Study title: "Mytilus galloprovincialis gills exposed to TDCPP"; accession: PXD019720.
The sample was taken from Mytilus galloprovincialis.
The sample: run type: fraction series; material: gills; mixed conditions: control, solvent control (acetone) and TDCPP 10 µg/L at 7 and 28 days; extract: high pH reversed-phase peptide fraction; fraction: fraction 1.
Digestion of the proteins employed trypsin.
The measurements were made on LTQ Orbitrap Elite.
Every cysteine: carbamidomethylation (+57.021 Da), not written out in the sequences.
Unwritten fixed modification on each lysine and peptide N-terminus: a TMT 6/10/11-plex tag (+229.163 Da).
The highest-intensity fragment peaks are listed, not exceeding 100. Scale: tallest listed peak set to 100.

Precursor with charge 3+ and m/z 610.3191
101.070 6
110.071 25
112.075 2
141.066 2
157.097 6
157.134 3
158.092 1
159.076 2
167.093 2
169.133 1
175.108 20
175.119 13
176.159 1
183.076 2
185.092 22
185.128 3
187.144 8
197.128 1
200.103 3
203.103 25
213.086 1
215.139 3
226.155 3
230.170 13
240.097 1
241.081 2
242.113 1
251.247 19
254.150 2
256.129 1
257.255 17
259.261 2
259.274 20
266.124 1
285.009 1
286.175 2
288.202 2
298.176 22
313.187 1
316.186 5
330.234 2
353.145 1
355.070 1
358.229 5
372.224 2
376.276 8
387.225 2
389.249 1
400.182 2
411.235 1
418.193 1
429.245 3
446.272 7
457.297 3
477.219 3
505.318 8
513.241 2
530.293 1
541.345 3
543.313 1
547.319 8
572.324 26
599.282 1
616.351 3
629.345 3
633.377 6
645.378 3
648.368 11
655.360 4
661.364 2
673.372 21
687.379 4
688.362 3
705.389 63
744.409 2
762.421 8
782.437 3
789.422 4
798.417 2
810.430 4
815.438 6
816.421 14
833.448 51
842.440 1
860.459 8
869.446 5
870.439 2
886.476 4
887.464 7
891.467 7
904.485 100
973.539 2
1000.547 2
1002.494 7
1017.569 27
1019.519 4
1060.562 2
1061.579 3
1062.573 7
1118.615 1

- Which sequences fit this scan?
  QVDTHQEEQEK - high

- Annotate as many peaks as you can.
  b3 = 572.32, imm. H = 110.07, b4 = 673.37, tag ion = 230.17, y1 = 376.28, y4 = 762.42, y2 = 505.32, y5 = 891.47, y6-NH3 = 1002.49, y3 = 633.38, imm. Q = 101.07, b1 = 358.23, b4-H2O = 655.36, b5 = 810.43, y6 = 1019.52, y3-NH3 = 616.35, a4 = 645.38, a5 = 782.44, b2 = 457.30, a1 = 330.23, y4-H2O = 744.41

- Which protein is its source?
  Ubiquitin-like-conjugating enzyme ATG3 (MGAL_10B008889, A0A8B6HFH4), residues 87 to 97.

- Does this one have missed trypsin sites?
  Missed cleavages: none.

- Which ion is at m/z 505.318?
  m/z 505.318 = y2; the last 2 residues (EK), charge 1+.